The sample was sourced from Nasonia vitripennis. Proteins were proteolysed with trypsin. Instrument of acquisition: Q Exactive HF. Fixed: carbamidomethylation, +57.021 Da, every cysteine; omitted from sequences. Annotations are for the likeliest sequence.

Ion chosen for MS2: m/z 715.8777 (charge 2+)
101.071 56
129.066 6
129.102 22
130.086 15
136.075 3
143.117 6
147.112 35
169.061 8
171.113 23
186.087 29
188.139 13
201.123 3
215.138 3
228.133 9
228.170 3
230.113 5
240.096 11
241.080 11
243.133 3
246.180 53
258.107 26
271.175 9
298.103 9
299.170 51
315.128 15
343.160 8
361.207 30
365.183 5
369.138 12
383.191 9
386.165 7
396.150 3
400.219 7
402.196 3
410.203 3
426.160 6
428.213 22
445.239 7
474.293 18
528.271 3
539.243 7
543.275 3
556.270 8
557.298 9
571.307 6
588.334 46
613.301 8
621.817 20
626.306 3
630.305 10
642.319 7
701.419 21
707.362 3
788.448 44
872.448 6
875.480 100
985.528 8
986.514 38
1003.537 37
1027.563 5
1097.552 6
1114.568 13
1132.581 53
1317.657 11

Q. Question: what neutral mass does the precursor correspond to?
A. That works out to 1429.741 Da: (m/z − 1.00728) × 2.

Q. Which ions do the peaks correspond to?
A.
147.112  y1 +K
246.180  y2 +V
361.207  y3 +D
474.293  y4 +L
588.334  y5 +N
701.419  y6 +I
788.448  y7 +S
875.480  y8 +S
1003.537  y9 +Q
1132.581  y10 +E
1317.657  y12 +GQ
171.113  b2 +LG
299.170  b3 +Q
428.213  b4 +E
556.270  b5 +Q
129.102  y1-H2O
130.086  y1-NH3
228.170  y2-H2O
571.307  y5-NH3
985.528  y9-H2O
986.514  y9-NH3
1114.568  y10-H2O
621.817  y11-H2O 2+
410.203  b4-H2O
539.243  b5-NH3
143.117  a2
271.175  a3
400.219  a4
707.362  precursor-NH3 2+
186.087  GQ internal
201.123  SI internal
228.133  IN internal
230.113  QE-CO internal
240.096  QE-H2O internal
258.107  QE internal
315.128  GQE internal
343.160  NLD internal
386.165  QEQ internal
402.196  SSIN internal
101.071  immonium Q

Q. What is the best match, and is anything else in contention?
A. LGQEQSSINLDVK
Certainty: very strong, 99%

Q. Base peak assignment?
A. At m/z 875.480: y8, corresponding to the last 8 residues (SSINLDVK), charge 1+.

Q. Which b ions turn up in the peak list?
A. b2, b3, b4 and b5.

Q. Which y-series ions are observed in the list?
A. y1, y2, y3, y4, y5, y6, y7, y8, y9, y10 and y12.